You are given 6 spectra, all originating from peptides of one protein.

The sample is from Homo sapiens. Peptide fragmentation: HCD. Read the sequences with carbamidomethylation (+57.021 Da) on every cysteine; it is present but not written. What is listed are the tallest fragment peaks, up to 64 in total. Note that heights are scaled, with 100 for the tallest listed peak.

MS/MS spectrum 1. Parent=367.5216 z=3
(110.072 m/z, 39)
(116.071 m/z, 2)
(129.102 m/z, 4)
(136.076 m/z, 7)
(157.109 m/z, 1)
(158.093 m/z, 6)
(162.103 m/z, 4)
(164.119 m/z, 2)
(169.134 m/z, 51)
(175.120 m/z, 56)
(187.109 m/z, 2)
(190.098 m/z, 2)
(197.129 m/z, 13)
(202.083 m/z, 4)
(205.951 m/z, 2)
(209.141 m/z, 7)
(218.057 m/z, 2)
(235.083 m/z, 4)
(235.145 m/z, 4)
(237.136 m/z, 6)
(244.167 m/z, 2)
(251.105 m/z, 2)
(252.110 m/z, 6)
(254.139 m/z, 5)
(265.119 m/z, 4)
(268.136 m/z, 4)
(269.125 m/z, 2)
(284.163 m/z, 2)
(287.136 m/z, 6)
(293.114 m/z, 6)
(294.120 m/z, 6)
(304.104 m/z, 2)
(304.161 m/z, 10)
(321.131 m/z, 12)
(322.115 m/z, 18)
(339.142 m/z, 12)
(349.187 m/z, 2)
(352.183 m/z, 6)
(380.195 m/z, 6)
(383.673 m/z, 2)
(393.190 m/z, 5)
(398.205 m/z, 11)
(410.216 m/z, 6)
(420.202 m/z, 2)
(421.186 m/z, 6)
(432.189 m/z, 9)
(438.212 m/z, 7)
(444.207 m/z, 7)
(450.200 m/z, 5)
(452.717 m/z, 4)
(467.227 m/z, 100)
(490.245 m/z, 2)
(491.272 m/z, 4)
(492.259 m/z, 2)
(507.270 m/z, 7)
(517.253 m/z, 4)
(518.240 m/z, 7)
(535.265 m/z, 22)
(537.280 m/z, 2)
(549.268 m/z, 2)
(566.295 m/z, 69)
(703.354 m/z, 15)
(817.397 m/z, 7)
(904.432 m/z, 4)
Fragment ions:
ion	m/z
y1	175.120
y2	304.161
y3	467.227
y4	566.295
y5	703.354
y5^2	352.183
y6	817.397
y7	904.432
y7^2	452.717
b2	197.129
b3	284.163
b4	398.205
b5	535.265
b5^2	268.136
y1-18	157.109
y1-17	158.093
y2-17	287.136
y3-17	450.200
y4-17	549.268
y7-17^2	444.207
b4-18	380.195
b5-18	517.253
b5-17	518.240
a2	169.134
a5	507.270
int. VS	187.109
int. SN	202.083
int. HV-28	209.141
int. HV	237.136
int. NH	252.110
int. YE-28	265.119
int. YE	293.114
int. SNH-18	321.131
int. SNH	339.142
int. VSNH	438.212
imm H	110.072
imm Y	136.076
Top candidate: PVSNHVYER
Confidence: near certain, 99%
Close rivals: none found

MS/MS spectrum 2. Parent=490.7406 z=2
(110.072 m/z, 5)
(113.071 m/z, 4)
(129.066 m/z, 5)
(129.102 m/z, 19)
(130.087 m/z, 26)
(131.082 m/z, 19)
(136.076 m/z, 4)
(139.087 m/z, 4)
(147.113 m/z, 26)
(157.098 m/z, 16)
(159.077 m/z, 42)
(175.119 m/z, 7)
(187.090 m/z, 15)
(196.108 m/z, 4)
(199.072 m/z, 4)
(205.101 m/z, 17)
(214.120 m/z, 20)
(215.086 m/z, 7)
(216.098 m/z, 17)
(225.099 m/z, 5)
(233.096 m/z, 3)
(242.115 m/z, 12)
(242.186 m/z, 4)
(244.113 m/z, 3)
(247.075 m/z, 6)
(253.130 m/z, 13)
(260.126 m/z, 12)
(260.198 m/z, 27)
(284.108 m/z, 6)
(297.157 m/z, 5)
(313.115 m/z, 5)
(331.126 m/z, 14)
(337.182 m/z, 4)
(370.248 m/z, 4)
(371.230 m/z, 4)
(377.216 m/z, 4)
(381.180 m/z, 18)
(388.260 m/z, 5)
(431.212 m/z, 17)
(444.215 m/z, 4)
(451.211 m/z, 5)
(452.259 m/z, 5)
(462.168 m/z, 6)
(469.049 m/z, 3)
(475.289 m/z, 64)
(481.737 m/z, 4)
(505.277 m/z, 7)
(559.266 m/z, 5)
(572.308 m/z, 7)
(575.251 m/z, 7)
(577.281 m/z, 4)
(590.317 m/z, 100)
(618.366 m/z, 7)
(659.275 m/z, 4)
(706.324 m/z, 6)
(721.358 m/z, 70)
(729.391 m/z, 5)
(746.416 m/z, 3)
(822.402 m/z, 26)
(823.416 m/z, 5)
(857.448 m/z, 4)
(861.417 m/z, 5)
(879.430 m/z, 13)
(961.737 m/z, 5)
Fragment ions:
ion	m/z
y1	147.113
y2	260.198
y3	388.260
y4	475.289
y5	590.317
y6	721.358
y7	822.402
y8	879.430
b2	159.077
b3	260.126
y1-18	129.102
y1-17	130.087
y2-18	242.186
y3-18	370.248
y3-17	371.230
y5-18	572.308
y8-18	861.417
y8-18^2	431.212
b3-18	242.115
a2	131.082
p-18^2	481.737
int. TM-28	205.101
int. TM-18	215.086
int. SQ	216.098
int. TM	233.096
int. MD	247.075
int. DSQ-18	313.115
int. DSQ	331.126
int. MDSQ	462.168
Top candidate: TGTMDSQIK
Confidence: near certain, 99%
Close rivals: none found

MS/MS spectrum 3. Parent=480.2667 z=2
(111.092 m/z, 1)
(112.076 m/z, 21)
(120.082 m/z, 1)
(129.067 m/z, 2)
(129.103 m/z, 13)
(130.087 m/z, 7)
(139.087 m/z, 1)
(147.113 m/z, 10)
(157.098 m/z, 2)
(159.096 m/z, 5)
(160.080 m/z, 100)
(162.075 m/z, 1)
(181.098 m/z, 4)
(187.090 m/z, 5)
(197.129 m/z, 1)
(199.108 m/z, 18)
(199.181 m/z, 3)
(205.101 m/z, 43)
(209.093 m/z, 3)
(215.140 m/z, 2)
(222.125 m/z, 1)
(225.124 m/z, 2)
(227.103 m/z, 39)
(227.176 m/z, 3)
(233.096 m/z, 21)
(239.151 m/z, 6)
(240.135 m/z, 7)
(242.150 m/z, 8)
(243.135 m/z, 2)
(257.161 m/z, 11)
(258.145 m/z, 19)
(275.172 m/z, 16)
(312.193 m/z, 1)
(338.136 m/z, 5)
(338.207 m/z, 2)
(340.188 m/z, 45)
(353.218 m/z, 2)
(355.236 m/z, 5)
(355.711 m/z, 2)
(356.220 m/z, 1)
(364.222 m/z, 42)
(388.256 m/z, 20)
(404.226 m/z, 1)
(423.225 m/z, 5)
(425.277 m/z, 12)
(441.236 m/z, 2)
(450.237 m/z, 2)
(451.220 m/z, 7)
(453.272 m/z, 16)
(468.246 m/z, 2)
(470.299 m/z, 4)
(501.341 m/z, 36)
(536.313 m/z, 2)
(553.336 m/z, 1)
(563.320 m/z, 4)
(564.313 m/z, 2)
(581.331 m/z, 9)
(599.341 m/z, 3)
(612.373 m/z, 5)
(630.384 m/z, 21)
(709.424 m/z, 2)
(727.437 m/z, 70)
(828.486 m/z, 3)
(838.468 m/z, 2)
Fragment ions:
ion	m/z
y1	147.113
y2	275.172
y3	388.256
y4	501.341
y5	630.384
y6	727.437
y6^2	364.222
y7	828.486
b2	233.096
y1-18	129.103
y1-17	130.087
y2-18	257.161
y2-17	258.145
y5-18	612.373
y6-18	709.424
y6-17^2	355.711
a2	205.101
int. TP-18	181.098
int. TP	199.108
int. II-28	199.181
int. PE-18	209.093
int. EI-28	215.140
int. EI-18	225.124
int. PE	227.103
int. II	227.176
int. IQ	242.150
int. EI	243.135
int. EII-18	338.207
int. PEI	340.188
int. IIQ	355.236
int. EII	356.220
int. TPEI	441.236
int. PEII	453.272
int. PEIIQ	581.331
Top candidate: MTPEIIQK
Confidence: near certain, 99%
Close rivals: none found

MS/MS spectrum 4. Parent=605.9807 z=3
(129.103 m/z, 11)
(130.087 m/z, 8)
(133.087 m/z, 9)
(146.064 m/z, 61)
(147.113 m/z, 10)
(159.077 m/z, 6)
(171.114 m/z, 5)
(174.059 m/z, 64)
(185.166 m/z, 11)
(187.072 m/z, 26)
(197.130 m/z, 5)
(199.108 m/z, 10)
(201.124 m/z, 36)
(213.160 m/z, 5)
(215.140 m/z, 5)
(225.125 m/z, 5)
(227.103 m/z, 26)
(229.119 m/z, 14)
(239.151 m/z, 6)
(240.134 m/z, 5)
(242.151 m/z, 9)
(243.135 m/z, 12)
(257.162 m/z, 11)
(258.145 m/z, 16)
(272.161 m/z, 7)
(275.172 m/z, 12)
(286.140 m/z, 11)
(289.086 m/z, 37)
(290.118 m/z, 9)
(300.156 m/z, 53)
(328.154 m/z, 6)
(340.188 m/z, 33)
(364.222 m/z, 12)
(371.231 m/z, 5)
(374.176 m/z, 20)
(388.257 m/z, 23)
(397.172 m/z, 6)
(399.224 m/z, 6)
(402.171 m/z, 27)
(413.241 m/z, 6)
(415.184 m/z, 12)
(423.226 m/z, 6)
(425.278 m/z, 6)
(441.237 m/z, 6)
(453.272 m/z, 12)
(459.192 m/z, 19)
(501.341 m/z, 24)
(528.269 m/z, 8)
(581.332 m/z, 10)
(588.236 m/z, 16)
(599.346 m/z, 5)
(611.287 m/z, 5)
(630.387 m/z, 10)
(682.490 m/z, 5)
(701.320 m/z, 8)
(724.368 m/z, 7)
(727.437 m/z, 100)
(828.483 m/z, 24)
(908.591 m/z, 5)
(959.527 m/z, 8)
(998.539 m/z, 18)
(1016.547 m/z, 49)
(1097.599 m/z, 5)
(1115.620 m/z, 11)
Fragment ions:
ion	m/z
y1	147.113
y2	275.172
y3	388.257
y4	501.341
y5	630.387
y6	727.437
y6^2	364.222
y7	828.483
y8	959.527
y9	1016.547
y10	1115.620
b1	174.059
b2	289.086
b3	402.171
b4	459.192
b5	588.236
b6	701.320
y1-18	129.103
y1-17	130.087
y2-18	257.162
y2-17	258.145
y3-17	371.231
y9-18	998.539
y10-18	1097.599
a1	146.064
a3	374.176
int. GE-28	159.077
int. LG	171.114
int. LV-28	185.166
int. GE	187.072
int. TP	199.108
int. DL-28	201.124
int. LV	213.160
int. EL-28	215.140
int. EL-18	225.125
int. PE	227.103
int. DL	229.119
int. IQ	242.151
int. EL	243.135
int. DLG	286.140
int. GMT	290.118
int. LGE	300.156
int. TPE	328.154
int. PEI	340.188
int. GELV	399.224
int. LGEL	413.241
int. DLGE	415.184
int. TPEI	441.237
int. PEII	453.272
int. PEIIQ	581.332
Top candidate: [+42.0106]-MDLGELVGMTPEIIQK
Confidence: near certain, 99%
Close rivals: none found

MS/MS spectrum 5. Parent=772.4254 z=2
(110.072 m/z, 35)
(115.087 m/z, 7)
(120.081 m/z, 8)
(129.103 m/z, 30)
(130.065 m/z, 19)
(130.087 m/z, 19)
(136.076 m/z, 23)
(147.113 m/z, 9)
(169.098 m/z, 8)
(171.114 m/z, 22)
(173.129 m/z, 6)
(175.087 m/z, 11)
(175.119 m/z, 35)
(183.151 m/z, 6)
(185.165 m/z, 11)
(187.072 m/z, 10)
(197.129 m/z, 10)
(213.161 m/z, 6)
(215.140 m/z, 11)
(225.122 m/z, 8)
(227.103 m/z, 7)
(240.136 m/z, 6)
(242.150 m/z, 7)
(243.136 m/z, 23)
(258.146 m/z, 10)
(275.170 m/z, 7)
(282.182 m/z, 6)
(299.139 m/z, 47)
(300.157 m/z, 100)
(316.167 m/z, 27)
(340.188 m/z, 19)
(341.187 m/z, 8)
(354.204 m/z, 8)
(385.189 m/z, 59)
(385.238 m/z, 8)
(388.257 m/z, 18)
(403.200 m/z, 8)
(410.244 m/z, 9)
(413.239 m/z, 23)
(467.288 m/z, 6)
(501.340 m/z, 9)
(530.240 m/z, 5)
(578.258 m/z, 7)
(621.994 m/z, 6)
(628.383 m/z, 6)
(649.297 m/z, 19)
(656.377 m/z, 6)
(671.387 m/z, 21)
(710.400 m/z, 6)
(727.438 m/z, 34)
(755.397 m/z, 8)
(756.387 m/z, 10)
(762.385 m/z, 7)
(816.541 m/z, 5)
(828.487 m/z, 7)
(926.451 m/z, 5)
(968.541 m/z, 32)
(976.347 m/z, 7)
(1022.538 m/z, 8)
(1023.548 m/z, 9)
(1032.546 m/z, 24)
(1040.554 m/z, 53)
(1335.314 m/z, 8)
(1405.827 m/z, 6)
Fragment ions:
ion	m/z
y1	147.113
y2	275.170
y3	388.257
y4	501.340
y6	727.438
y7	828.487
y9	1032.546
b2	171.114
b3	300.157
b4	413.239
y1-18	129.103
y1-17	130.087
y2-17	258.146
y9-64	968.541
int. PEI	340.188
Top candidate: LGELVGM[+15.9949]TPEIIQK
Confidence: near certain, 99%
Close rivals: none found

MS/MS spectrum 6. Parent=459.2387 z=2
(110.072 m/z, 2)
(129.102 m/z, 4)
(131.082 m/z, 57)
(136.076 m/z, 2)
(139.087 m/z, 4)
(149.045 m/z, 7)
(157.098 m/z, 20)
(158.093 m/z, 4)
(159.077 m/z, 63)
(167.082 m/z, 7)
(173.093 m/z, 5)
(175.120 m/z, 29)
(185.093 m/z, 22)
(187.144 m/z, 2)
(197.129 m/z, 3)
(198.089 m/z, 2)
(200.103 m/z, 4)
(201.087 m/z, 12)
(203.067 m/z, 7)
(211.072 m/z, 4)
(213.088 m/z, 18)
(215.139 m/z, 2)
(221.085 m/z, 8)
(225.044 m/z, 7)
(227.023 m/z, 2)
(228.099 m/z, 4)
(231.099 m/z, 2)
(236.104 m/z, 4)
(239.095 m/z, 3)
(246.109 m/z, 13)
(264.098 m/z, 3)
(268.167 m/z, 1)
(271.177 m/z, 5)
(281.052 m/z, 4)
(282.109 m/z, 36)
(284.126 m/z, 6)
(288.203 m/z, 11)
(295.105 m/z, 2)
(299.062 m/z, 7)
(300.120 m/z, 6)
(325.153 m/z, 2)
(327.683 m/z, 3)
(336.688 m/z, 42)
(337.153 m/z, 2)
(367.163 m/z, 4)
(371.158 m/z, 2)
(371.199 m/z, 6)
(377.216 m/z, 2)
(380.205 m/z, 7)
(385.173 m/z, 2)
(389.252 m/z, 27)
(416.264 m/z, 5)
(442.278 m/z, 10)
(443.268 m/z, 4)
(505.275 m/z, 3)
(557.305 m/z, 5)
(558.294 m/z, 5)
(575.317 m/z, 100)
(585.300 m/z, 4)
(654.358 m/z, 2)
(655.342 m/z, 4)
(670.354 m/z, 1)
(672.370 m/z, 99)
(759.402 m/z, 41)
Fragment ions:
ion	m/z
y1	175.120
y2	288.203
y3	389.252
y5	575.317
y6	672.370
y6^2	336.688
y7	759.402
y7^2	380.205
b2	159.077
b3	246.109
y1-17	158.093
y2-17	271.177
y4-18	442.278
y5-18	557.305
y5-17	558.294
y6-18	654.358
y6-17	655.342
y6-18^2	327.683
y7-18^2	371.199
b3-18	228.099
b4-18	325.153
a2	131.082
int. SP-28	157.098
int. SP-18	167.082
int. AT	173.093
int. SP	185.093
int. TI-28	187.144
int. TI-18	197.129
int. PD	213.088
int. TI	215.139
int. SPD-18	282.109
int. PDA	284.126
int. SPD	300.120
int. ASPD	371.158
int. PDAT	385.173
Top candidate: SASPDATIR
Confidence: near certain, 99%
Close rivals: none found

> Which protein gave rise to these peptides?
Pre-mRNA-processing factor 19 (PRPF19, Q9UMS4).

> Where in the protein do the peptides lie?
PVSNHVYER (19-27), MDLGELVGMTPEIIQK (160-175), LGELVGMTPEIIQK (162-175), MTPEIIQK (168-175), SASPDATIR (281-289), TGTMDSQIK (367-375).

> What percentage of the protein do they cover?
covered=43; length=504 residues; coverage=9%